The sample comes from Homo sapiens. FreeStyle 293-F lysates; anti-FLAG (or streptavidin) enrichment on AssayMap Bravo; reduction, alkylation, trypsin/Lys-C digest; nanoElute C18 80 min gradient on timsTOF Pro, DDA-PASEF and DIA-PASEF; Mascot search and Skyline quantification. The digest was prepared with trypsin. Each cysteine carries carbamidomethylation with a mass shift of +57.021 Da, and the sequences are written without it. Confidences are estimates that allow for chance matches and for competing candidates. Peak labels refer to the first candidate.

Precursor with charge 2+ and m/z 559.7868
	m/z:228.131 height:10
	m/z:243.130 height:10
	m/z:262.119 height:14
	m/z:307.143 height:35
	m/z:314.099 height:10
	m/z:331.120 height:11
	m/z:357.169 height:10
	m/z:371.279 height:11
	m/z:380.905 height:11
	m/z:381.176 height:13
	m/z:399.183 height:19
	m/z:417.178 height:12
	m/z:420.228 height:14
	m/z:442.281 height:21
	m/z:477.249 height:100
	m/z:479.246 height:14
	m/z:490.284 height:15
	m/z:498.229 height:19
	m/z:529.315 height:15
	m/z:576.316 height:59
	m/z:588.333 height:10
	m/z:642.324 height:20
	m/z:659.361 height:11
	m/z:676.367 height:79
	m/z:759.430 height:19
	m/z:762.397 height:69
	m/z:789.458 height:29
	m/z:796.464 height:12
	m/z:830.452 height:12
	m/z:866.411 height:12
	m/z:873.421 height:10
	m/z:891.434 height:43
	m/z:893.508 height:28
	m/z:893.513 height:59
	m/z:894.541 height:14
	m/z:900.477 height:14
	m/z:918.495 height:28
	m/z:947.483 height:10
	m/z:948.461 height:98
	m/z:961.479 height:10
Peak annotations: y2 = 307.143; y3 = 420.228; y4 = 477.249; y6 = 762.397
Top hit: WLGREGLCK
Match probability: 60%
Could also be: another sequence or form (confidence 40%)